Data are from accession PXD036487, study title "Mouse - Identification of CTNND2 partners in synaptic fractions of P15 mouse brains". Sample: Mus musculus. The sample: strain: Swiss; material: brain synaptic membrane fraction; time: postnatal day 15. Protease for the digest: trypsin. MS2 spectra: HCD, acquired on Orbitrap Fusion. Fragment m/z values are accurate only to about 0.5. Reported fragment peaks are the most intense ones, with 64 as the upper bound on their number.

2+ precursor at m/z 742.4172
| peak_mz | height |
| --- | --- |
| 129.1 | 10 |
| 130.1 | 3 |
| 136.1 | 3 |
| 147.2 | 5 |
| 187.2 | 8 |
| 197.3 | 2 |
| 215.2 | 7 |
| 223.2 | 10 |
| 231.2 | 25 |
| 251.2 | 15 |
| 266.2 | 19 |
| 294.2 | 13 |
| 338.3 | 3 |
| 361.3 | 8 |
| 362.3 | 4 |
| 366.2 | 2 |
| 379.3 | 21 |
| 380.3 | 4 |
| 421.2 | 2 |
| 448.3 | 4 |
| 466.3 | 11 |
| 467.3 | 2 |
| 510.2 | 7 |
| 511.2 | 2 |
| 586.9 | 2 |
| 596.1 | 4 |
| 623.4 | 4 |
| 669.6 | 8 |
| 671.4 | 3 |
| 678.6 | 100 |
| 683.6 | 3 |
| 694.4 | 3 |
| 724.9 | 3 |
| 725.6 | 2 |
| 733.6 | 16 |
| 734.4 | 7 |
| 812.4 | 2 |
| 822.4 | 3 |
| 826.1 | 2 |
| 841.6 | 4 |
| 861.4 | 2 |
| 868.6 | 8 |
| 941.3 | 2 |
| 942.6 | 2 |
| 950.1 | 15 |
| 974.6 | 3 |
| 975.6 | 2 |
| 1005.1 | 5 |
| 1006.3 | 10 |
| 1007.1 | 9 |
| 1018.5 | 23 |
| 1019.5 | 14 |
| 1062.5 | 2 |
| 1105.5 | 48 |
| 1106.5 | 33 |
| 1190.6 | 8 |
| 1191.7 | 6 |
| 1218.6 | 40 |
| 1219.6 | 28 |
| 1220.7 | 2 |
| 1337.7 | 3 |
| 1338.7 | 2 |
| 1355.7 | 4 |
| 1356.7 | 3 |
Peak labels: 147.2 y1 +K | 294.2 y2 +F | 510.2 y4 +SE | 623.4 y5 +L | 694.4 y6 +A | 822.4 y7 +Q | 1018.5 y9 +PV | 1105.5 y10 +S | 1218.6 y11 +I | 1355.7 y12 +H | 678.6 y12++ | 266.2 b2 +KH | 379.3 b3 +I | 466.3 b4 +S | 861.4 b8 | 974.6 b9 +L | 1190.6 b11 +SE | 129.1 y1-H2O | 361.3 b3-H2O | 448.3 b4-H2O | 669.6 b12++ or y12-H2O++ | 733.6 precursor-H2O++ | 380.3 b3 13C | 467.3 b4 13C | 511.2 y4 13C | 975.6 b9 13C | 1019.5 y9 13C | 1106.5 y10 13C | 1191.7 b11 13C | 1219.6 y11 13C | 1356.7 y12 13C
Peptide: KHISPVQALSEFK (secure, 99%)
PTMs: none
Calculated monoisotopic mass: 1482.8195 Da
Matched intensity: 72%
Cleavages seen: 10 of 12
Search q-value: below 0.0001
Source protein: Catenin alpha-2 (Ctnna2, Q61301)
Position in protein: 936-948
Protein's organism: Mus musculus
Order not shown by the fragments: P5-V6, S10-E11